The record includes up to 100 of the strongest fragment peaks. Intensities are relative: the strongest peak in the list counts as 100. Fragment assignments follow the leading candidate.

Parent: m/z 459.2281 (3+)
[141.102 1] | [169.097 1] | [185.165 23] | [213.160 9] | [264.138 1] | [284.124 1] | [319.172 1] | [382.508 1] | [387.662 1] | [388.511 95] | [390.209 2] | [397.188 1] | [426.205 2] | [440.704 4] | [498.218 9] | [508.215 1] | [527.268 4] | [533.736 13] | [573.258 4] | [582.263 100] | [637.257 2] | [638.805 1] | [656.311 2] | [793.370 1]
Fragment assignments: y3 +SGR = 319.172 | y4 +A = 390.209 | y5 +H = 527.268 | y5²⁺ = 264.138 | y6 +E = 656.311 | y7 +H = 793.370 | y7²⁺ = 397.188 | y8²⁺ +S = 440.704 | y9²⁺ +D = 498.218 | y10²⁺ +A = 533.736 | y11²⁺ +P = 582.263 | y11³⁺ = 388.511 | y12²⁺ +L = 638.805 | y12³⁺ = 426.205 | b2 +VL = 213.160 | y11-H2O²⁺ = 573.258 | a2 = 185.165 | PA-CO internal = 141.102 | PA internal = 169.097 | PAD internal = 284.124 | PADSH internal = 508.215 | PADSHE internal = 637.257
Top hit: VLPADSHEHASGR
Certainty: almost certain
PTMs: none | Mass error: -1.1 ppm | Neutral mass: 1374.662 Da | Residues the ladder does not order: S11-R13

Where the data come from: Ions fragmented via HCD. The peptides are synthetic standards.